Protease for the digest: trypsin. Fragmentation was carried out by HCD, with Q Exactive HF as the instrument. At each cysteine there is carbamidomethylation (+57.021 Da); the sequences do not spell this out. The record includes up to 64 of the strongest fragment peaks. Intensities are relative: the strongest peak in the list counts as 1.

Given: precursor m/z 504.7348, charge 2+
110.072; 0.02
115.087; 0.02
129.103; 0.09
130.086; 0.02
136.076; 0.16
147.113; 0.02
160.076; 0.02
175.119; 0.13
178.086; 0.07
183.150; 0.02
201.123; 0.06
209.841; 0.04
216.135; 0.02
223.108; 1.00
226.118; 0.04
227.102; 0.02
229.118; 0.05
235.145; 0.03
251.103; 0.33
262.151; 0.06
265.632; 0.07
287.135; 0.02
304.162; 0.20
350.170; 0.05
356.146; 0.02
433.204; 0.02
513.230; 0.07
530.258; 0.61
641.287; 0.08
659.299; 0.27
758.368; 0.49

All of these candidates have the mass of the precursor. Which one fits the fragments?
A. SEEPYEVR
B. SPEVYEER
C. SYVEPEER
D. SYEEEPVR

Answer: C
Count of matched b and y ions: 1 for A, 3 for B, 9 for C and 3 for D.

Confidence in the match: 0.99
Peak labels:
  136.076 Imm-Y
  175.119 y1
  201.123 internal VE-28
  223.108 a2
  227.102 internal EP
  229.118 internal VE
  251.103 b2
  265.632 y4^2+
  287.135 y2-17
  304.162 y2
  350.170 b3
  356.146 internal EPE
  433.204 y3
  513.230 y4-17
  530.258 y4
  641.287 y5-18
  659.299 y5
  758.368 y6